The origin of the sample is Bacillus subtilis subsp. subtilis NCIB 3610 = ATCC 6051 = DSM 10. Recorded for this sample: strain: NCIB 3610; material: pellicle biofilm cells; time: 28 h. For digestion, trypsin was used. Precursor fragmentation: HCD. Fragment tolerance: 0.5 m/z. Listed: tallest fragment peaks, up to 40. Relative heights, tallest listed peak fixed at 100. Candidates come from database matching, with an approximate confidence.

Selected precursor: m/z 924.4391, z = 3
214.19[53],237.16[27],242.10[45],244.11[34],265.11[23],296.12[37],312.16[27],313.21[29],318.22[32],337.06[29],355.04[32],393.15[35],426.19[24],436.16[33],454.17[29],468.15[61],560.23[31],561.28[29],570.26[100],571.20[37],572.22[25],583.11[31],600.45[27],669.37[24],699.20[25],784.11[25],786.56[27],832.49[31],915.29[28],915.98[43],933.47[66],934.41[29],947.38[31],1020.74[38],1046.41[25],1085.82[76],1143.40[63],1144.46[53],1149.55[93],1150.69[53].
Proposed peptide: TYQVFADGEELSC[+57.0215]QPVDYVPLGQR
Reliability: high, 90%
Modifications: carbamidomethylation on C13
Measured neutral mass: 2770.295 Da
Fragment assignments: 570.26 -> y_5 | 1143.40 -> y_10 | 1144.46 -> y_10 isotope | 571.20 -> y_5 isotope | 393.15 -> b_3 | 832.49 -> y_7 | 947.38 -> y_8 | 237.16 -> y_4²⁺ or a_2 | 1046.41 -> y_9 | 669.37 -> y_6 | 265.11 -> b_2